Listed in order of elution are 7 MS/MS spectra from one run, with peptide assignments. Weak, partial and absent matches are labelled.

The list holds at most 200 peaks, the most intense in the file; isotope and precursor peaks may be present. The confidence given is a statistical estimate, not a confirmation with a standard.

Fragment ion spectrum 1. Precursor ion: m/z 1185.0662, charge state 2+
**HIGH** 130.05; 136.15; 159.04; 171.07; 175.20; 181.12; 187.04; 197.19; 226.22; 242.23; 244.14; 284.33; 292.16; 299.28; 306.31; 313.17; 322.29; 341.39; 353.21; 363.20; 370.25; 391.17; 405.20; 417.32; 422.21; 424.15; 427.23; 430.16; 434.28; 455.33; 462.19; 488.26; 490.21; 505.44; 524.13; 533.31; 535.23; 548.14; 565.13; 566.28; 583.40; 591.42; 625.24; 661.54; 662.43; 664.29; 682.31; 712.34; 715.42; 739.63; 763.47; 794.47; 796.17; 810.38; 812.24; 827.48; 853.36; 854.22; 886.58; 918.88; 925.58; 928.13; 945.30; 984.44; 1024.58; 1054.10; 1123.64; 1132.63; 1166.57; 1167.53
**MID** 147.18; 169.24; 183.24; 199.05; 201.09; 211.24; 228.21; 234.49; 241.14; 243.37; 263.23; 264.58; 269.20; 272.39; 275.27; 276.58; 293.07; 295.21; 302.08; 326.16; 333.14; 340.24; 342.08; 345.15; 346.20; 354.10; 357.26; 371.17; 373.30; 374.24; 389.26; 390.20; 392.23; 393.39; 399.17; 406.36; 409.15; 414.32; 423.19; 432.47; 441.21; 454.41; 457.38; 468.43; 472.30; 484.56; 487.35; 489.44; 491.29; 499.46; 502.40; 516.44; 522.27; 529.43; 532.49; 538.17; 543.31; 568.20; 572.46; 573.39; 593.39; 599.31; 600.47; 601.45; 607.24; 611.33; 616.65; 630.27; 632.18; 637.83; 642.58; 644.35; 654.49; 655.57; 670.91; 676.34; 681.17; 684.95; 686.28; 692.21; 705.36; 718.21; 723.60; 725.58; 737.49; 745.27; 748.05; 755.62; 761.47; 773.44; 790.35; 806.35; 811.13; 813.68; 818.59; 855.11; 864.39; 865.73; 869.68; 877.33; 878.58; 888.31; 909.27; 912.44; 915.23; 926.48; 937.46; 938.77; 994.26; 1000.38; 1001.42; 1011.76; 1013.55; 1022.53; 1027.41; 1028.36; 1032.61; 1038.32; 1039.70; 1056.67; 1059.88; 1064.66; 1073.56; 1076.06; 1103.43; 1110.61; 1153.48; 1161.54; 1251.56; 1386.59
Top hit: YQAAVMPLEDGAVVDANGH[Carbamidomethyl]AQR
Match confidence: 0.70
Precursor neutral mass: 2368.118 Da
Identified fragments: y1+ = 175.20; b2+ = 292.16; y3-NH3+ = 357.26; b3+ = 363.20; y3+ = 374.24; b4-NH3+ = 417.32; b4+ = 434.28; b5+ = 533.31; b6+ = 664.29; b7+ = 761.47; y7+ = 810.38; y16++ = 853.36; y8+ = 925.58; y8+ iso1 = 926.48; y9+ = 1024.58; y10+ = 1123.64

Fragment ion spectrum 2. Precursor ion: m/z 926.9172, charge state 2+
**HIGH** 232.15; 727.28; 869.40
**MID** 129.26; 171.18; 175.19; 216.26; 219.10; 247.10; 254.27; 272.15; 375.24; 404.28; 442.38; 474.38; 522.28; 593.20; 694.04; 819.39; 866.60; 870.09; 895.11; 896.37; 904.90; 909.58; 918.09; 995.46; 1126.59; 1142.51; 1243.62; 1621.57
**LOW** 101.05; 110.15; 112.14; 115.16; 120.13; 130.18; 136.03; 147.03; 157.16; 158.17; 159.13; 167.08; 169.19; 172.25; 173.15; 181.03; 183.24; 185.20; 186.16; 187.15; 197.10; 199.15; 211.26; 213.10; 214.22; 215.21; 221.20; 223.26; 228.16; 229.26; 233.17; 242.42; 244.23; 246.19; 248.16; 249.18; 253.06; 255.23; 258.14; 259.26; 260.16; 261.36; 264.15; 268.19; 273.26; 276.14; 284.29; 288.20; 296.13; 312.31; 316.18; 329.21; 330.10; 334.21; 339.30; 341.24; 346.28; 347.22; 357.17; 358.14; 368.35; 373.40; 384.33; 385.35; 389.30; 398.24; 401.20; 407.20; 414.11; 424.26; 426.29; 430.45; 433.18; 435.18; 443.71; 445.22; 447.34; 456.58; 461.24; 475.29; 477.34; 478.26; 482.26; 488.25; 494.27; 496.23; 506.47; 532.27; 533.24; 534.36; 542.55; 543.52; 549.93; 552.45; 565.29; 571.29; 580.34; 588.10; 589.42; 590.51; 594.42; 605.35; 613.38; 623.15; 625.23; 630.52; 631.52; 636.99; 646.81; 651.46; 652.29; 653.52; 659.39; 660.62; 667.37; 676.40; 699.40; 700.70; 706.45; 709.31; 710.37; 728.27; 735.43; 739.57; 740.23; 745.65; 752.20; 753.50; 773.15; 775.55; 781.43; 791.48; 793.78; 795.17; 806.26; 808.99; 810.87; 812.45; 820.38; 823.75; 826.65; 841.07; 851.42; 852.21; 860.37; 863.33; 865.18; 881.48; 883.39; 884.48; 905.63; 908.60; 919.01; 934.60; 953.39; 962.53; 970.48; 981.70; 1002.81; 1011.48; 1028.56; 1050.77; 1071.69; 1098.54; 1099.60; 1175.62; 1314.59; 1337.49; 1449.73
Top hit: DMQFATFQ[Deamidated]RPPEGDGR
Match confidence: 0.98
Molecular formula: C79H117N23O27S | Calculated mass: 1851.8210 Da | Precursor mass error: -0.6 ppm | Protein's organism: Salmonella phage | Precursor neutral mass: 1851.820 Da
Identified fragments: immonium F = 120.13; y1-H2O+ = 157.16; y1+ = 175.19; a2+ = 219.10; y2+ = 232.15; b2+ = 247.10; y3-H2O+ = 329.21; b3-H2O+ = 357.17; b3+ = 375.24; y4+ = 404.28; y8++ = 442.38; a4+ = 494.27; b4+ = 522.28; a5+ = 565.29; b5+ = 593.20; y7-NH3+ = 710.37; y7+ = 727.28; y7+ iso1 = 728.27; y15++ = 869.40; y8+ = 883.39; y8+ iso1 = 884.48; p-H2O++ = 918.09; b8+ = 970.48; b9+ = 1126.59; y11-NH3+ = 1243.62; b12+ = 1449.73; b14+ = 1621.57

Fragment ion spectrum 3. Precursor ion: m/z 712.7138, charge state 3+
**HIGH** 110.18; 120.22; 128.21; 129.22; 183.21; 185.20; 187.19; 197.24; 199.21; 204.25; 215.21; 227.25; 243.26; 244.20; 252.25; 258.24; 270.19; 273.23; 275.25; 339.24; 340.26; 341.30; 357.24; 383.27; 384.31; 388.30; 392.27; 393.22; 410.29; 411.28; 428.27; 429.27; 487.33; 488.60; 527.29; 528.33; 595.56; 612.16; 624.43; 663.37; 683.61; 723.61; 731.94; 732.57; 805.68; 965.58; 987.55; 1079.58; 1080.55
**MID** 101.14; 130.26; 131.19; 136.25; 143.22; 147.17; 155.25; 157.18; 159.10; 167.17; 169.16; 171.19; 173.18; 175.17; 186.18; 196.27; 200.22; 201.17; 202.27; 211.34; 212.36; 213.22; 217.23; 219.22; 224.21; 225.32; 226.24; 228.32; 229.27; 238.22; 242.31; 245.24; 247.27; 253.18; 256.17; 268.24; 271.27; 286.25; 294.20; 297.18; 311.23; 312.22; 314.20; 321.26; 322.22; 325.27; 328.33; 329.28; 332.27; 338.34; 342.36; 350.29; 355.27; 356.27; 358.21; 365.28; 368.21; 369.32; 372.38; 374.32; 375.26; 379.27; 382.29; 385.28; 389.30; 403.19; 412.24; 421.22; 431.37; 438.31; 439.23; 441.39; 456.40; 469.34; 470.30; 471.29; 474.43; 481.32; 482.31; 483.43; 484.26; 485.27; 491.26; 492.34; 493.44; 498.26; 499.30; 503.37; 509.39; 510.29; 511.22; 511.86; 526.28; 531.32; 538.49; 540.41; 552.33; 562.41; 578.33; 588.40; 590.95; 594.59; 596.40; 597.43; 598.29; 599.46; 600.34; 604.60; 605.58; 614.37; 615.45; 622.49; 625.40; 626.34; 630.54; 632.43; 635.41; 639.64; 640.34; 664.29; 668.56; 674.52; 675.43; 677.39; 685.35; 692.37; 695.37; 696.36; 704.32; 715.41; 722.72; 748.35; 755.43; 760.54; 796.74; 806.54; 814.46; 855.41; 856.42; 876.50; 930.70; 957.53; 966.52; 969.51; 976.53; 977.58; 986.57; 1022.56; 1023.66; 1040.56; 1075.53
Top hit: [Acetyl]-LNSAVFPSAQGGPLMHVIAGK
Match confidence: 0.85
Molecular formula: C96H154N26O27S | Calculated mass: 2135.1197 Da | Precursor mass error: -0.1 ppm | Precursor neutral mass: 2135.120 Da
Identified fragments: immonium H = 110.18; immonium F = 120.22; a1+ = 128.21; y1+ = 147.17; y2+ = 204.25; b2+ = 270.19; y3+ = 275.25; b3-H2O+ = 339.24; b3+ = 357.24; y4+ = 388.30; y4+ iso1 = 389.30; b4-H2O+ = 410.29; b4-NH3+ = 411.28; b4-NH3+ iso1 = 412.24; b4+ = 428.27; y5+ = 487.33; y15+++ = 488.60; y10++ = 511.86; b5+ = 527.29; y11++ = 540.41; y12++ = 604.60; y6+ = 624.43; y6+ iso1 = 625.40; y15++ = 731.94; y7+ = 755.43; y16++ = 805.68; y9+ = 965.58; y9+ iso1 = 966.52; y10+ = 1022.56; y10+ iso1 = 1023.66; y11+ = 1079.58; y11+ iso1 = 1080.55

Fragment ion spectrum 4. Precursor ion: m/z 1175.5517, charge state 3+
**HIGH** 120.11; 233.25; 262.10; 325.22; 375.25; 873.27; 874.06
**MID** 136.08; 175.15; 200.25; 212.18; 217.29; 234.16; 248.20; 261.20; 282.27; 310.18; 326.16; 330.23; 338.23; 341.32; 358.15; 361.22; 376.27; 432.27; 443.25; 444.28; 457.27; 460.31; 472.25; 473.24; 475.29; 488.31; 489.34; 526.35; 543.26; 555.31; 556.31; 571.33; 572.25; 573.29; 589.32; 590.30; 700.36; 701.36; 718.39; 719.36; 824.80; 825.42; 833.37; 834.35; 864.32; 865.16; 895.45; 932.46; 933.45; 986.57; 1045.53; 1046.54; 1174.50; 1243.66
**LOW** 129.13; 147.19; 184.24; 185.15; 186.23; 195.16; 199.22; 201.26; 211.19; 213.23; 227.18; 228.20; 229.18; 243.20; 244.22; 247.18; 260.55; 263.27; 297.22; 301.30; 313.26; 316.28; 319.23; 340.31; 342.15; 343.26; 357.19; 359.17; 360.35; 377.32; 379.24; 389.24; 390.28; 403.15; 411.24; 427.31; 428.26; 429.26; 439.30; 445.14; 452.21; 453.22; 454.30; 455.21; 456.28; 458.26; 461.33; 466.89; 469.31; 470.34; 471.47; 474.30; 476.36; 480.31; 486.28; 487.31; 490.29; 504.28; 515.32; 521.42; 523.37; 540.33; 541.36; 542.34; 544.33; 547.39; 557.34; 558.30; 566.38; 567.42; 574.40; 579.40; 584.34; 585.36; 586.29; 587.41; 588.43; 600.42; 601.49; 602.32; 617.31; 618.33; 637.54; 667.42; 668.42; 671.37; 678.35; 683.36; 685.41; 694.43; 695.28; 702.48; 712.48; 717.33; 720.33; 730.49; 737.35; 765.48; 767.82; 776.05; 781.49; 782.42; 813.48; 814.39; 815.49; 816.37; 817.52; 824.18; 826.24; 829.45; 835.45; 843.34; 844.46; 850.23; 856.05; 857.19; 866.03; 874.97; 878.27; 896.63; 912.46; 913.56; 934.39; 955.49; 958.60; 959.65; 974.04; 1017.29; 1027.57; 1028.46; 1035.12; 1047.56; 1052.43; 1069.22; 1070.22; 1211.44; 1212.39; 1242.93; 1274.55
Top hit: LFNLLENNQSQSNGGYPPYN[Deamidated]VELVDENHYR
Match confidence: 0.30
Alternative assignments: LFNLLENNQSQSN[Deamidated]GGYPPYNVELVDENHYR (confidence 0.20); LFNLLEN[Deamidated]NQSQSNGGYPPYNVELVDENHYR (confidence 0.10); LFNLLENN[Deamidated]QSQSNGGYPPYNVELVDENHYR (confidence 0.10)
Precursor neutral mass: 3523.633 Da
Identified fragments, taking the likeliest candidate: immonium F = 120.11; immonium Y = 136.08; y1+ = 175.15; a2+ = 233.25; b2+ = 261.20; y2+ = 338.23; b3+ = 375.25; y3-H2O+ = 457.27; a4+ = 460.31; y3+ = 475.29; b4+ = 488.31; y4-H2O+ = 571.33; y4+ = 589.32; b5+ = 601.49; y5-H2O+ = 700.36; y5+ = 718.39; y5+ iso1 = 719.36; b6+ = 730.49; y6+ = 833.37; y14++ = 873.27; y7+ = 932.46; y7+ iso1 = 933.45; b8+ = 958.60; y8+ = 1045.53

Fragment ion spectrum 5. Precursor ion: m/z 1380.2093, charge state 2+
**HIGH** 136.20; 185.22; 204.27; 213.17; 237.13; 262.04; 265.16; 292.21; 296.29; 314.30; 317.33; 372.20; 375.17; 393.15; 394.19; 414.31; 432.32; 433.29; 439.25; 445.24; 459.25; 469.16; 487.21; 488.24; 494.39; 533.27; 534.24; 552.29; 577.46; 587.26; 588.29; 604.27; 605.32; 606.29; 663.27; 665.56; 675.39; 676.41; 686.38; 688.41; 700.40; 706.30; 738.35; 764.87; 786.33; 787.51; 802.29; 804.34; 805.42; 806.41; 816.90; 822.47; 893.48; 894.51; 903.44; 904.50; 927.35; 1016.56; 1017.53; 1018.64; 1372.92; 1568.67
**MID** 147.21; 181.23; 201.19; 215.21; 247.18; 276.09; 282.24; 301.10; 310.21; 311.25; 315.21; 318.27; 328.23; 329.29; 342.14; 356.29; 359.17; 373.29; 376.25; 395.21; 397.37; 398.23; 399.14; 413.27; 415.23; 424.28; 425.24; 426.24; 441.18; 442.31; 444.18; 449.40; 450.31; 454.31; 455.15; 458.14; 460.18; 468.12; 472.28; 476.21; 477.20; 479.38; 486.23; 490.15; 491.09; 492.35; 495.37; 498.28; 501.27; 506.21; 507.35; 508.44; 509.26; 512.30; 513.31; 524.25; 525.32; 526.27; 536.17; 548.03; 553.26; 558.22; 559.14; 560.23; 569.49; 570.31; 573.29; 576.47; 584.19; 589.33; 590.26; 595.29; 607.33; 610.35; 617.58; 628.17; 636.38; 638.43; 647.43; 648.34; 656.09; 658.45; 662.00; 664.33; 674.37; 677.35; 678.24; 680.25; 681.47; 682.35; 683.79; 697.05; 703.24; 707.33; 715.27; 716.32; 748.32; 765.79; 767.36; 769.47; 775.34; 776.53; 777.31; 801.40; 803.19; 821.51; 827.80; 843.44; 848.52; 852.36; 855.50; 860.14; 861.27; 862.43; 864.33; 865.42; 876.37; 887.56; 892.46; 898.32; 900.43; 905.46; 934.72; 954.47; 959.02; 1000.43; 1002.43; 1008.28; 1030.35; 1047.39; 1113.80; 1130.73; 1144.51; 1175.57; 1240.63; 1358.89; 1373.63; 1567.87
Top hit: LVTYQTDANGQPVN[Deamidated]QILVEAATDIGK
Match confidence: 0.35
Alternative assignments: LVTYQTDANGQPVNQ[Deamidated]ILVEAATDIGK (confidence 0.15); LVTYQTDAN[Deamidated]GQPVNQILVEAATDIGK (confidence 0.15); LVTYQ[Deamidated]TDANGQPVNQILVEAATDIGK (confidence 0.10)
Precursor neutral mass: 2758.404 Da
Identified fragments, taking the likeliest candidate: immonium Y = 136.20; y1+ = 147.21; a2+ = 185.22; y2+ = 204.27; b2+ = 213.17; b3-H2O+ = 296.29; b3+ = 314.30; y3+ = 317.33; y4+ = 432.32; b4-H2O+ = 459.25; b4+ = 477.20; y5+ = 533.27; b5-H2O+ or y6-NH3+ = 587.26; y6+ = 604.27; y7+ = 675.39; y7+ iso1 = 676.41; b6-H2O+ = 688.41; b6+ = 706.30; b6+ iso1 = 707.33; y8+ = 804.34; y8+ iso1 = 805.42; b7+ = 821.51; b8+ = 892.46; y9+ = 903.44; y10+ = 1016.56; y13+ = 1372.92; y15+ = 1568.67

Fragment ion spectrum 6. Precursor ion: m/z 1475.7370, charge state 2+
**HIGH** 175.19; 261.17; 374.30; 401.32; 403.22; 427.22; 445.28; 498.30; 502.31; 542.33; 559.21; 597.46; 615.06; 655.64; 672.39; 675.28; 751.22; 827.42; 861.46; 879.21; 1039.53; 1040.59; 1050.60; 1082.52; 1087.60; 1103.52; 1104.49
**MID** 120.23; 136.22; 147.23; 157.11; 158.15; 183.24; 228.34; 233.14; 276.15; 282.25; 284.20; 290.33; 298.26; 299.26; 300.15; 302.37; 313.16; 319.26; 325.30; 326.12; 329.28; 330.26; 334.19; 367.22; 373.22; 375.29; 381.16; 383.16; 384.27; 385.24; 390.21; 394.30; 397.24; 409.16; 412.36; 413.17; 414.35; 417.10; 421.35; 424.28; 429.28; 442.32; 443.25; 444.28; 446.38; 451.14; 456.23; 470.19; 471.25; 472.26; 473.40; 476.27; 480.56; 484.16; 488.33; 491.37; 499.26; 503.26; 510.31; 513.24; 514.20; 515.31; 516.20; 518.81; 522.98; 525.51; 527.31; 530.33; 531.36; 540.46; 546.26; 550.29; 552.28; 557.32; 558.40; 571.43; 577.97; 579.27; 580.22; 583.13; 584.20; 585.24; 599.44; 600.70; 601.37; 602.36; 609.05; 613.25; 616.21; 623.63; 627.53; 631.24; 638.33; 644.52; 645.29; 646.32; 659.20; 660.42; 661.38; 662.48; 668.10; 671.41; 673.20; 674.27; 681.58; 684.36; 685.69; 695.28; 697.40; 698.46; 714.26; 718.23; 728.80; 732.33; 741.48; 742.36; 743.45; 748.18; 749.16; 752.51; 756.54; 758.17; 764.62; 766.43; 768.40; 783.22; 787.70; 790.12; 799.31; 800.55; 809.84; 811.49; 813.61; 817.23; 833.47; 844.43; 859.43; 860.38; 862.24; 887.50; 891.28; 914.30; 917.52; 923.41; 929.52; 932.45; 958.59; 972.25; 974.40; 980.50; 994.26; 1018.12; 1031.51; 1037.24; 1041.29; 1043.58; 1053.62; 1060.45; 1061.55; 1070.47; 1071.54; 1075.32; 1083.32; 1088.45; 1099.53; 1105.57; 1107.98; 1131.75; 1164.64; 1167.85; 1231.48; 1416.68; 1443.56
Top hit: FLLANLN[Deamidated]GFNPATDMVKPEEM[Oxidation]VVLDR
Match confidence: 0.90
Molecular formula: C131H208N32O41S2 | Calculated mass: 2949.4616 Da | Precursor mass error: -0.7 ppm | Precursor neutral mass: 2949.459 Da
Identified fragments: y1-H2O+ = 157.11; y1+ = 175.19; a2+ = 233.14; b2+ = 261.17; b3+ = 374.30; b3+ iso1 = 375.29; y3-H2O+ = 385.24; y3+ = 403.22; b4-H2O+ = 427.22; b4+ = 445.28; y4+ = 502.31; y4+ iso1 = 503.26; a5+ = 531.36; b5-NH3+ = 542.33; b5+ = 559.21; y5+ = 601.37; b6+ = 672.39; b6+ iso1 = 673.20; b8-NH3+ = 827.42; b8+ = 844.43; y7-H2O+ = 859.43; b10-H2O+ = 1087.60; y9+ = 1103.52; y9+ iso1 = 1104.49; b10+ = 1105.57

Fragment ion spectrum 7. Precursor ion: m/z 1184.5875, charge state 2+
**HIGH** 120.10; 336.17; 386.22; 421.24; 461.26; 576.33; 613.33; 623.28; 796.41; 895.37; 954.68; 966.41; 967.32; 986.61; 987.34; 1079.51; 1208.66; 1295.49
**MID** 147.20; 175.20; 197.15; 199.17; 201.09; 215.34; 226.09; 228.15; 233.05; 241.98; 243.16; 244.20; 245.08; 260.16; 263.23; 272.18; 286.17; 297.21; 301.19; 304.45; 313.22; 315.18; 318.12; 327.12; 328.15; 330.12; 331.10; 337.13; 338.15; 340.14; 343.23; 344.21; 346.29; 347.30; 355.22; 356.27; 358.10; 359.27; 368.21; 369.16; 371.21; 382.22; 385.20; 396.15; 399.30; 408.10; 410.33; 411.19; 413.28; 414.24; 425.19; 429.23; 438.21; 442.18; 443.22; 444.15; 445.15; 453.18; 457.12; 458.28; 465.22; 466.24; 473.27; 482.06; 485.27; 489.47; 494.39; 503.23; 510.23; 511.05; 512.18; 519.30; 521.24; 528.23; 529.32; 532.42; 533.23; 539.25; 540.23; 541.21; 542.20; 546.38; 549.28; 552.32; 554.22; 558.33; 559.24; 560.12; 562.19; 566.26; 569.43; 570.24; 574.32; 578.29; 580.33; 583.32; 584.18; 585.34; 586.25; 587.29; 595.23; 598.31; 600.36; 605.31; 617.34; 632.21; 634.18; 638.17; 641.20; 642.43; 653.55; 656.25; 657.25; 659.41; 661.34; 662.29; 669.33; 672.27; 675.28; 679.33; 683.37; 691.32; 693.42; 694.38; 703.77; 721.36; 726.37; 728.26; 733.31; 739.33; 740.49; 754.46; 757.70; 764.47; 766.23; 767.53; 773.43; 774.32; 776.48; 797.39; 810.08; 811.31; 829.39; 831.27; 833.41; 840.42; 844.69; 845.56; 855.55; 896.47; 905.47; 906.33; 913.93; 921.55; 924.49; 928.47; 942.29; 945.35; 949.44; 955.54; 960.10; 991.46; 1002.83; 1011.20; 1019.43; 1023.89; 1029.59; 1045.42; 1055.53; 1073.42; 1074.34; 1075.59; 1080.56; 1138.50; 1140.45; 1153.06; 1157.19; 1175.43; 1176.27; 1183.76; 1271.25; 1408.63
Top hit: AGN[Deamidated]GLGGLSTMLSEIAVGYDNSLK
Match confidence: 0.85
Molecular formula: C101H166N26O37S | Calculated mass: 2367.1628 Da | Precursor mass error: -1.0 ppm | Protein's organism: Salmonella phage | Precursor neutral mass: 2367.160 Da
Identified fragments: y1+ = 147.20; b3-H2O+ = 226.09; y2+ = 260.16; b4+ = 301.19; y3+ = 347.30; a5+ = 386.22; b5-H2O+ = 396.15; b5+ = 414.24; a6+ or y4-H2O+ = 443.22; b6-H2O+ = 453.18; y4+ = 461.26; b7-H2O+ = 510.23; b7+ = 528.23; b7+ iso1 = 529.32; y5-H2O+ = 558.33; y5-NH3+ = 559.24; y5+ = 576.33; a8+ = 613.33; b8-H2O+ = 623.28; b8+ = 641.20; b9+ = 728.26; y6+ = 739.33; y6+ iso1 = 740.49; y7+ = 796.41; y7+ iso1 = 797.39; b10-H2O+ = 811.31; b10+ = 829.39; y8+ = 895.37; y8+ iso1 = 896.47; y9+ = 966.41; y9+ iso1 = 967.32; b12-H2O+ = 1055.53; b12+ = 1073.42; b12+ iso1 = 1074.34; y10+ = 1079.51; y10+ iso1 = 1080.56; y11+ = 1208.66; y12+ = 1295.49; y13+ = 1408.63

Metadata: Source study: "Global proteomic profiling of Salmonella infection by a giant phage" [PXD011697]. The sample was obtained from Salmonella phage SPN3US. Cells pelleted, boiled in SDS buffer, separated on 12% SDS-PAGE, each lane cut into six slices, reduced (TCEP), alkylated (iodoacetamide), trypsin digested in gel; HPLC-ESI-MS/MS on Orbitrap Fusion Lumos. Recorded for this sample: material: cells; medium: M9CA medium with glucose. Enzyme: trypsin. The instrument was Orbitrap Fusion Lumos. Low-resolution MS/MS; allow 0.5 m/z on fragment masses.